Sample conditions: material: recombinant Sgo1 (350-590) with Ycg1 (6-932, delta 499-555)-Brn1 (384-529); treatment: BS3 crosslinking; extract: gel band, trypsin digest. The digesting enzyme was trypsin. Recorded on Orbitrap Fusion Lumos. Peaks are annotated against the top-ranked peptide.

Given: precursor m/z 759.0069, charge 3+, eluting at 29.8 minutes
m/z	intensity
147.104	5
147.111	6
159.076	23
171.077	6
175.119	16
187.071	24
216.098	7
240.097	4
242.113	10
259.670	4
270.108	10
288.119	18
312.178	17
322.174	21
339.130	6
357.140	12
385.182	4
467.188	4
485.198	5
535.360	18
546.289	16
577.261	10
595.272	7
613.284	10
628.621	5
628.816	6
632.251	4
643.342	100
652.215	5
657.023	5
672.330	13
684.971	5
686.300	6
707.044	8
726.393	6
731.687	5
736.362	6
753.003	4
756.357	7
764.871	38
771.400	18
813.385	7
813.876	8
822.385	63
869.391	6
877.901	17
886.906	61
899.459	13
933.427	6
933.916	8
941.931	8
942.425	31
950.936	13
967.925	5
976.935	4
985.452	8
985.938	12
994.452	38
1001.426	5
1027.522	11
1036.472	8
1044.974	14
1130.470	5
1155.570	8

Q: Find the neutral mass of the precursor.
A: In daltons, 2273.999, from (m/z − 1.00728) × 3.

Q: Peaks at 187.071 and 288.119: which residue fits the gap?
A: The gap amounts to 101.048; the matching residue is threonine (T) at residue mass 101.048.

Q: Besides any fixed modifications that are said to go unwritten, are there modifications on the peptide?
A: Yes. Mods: deamidation on N7.

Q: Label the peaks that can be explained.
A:
ion	m/z
y1	175.119
y2	312.178
y4	546.289
y5	643.342
y5 2+	322.174
y6	771.400
y7	899.459
y8	1027.522
y9	1155.570
y10 2+	628.816
y11 2+	672.330
y12 2+	736.362
y13 2+	764.871
y14 2+	822.385
y15 2+	886.906
y16 2+	950.936
y17 2+	994.452
y18 2+	1044.974
b2	187.071
b3	288.119
b6	632.251
y13-NH3 2+	756.357
y14-H2O 2+	813.385
y14-NH3 2+	813.876
y15-H2O 2+	877.901
y16-H2O 2+	941.931
y16-NH3 2+	942.425
y17-H2O 2+	985.452
y17-NH3 2+	985.938
b3-H2O	270.108
b4-H2O	357.140
b5-H2O	485.198
a2	159.076
p-H2O 3+	753.003
internal SQ	216.098
internal QQQ	385.182

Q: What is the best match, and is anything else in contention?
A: DATSQEN(deam)GQSTQQQQPPHHR
How sure: very high

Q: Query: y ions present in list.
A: y1, y2, y4, y5, y6, y7, y8, y9, y10, y11, y12, y13, y14, y15, y16, y17 and y18.

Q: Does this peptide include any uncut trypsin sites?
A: It has none.

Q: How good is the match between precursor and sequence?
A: The calculated value is m/z 759.0076, and the resulting error is -0.9 ppm.

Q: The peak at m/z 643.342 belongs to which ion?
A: The peak at m/z 643.342 is y5: the last 5 residues (PPHHR), charge 1+.